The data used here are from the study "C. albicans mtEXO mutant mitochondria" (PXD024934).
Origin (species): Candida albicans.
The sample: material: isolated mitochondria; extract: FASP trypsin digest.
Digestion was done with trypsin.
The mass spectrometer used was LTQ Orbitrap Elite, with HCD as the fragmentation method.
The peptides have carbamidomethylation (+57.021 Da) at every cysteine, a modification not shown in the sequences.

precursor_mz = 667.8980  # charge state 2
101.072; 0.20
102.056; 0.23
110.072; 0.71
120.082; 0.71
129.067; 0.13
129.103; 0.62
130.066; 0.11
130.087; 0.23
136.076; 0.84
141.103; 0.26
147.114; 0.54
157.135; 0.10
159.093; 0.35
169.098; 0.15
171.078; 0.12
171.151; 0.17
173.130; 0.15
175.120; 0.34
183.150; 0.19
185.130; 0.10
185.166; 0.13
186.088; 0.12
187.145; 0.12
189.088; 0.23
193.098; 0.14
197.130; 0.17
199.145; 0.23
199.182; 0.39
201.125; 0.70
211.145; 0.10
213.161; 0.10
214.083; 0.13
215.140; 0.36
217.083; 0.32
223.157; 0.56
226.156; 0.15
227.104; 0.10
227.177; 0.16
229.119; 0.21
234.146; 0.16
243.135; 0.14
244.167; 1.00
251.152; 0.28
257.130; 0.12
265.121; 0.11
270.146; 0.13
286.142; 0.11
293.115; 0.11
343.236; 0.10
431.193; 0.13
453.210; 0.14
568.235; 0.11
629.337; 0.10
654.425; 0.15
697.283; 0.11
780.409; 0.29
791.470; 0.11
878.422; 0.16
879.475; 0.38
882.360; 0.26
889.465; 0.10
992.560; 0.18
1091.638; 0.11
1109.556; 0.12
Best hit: HIDGPFIVIVPK
Reliability: 99%
PTMs: none | Precursor error: +4.2 ppm | Matched intensity: 39% | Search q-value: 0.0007 | Observed mass: 1333.781 Da | Residues whose order the peaks leave open: H1-I2, D3-I7
Explained peaks:
immonium H	110.072
immonium F	120.082
y1-H2O	129.103
y1-NH3	130.087
y1	147.114
a2	223.157
y2-H2O	226.156
y2	244.167
b2	251.152
internal-IDG	286.142
y3	343.236
b7	780.409
b8	879.475
b9	992.560
b10	1091.638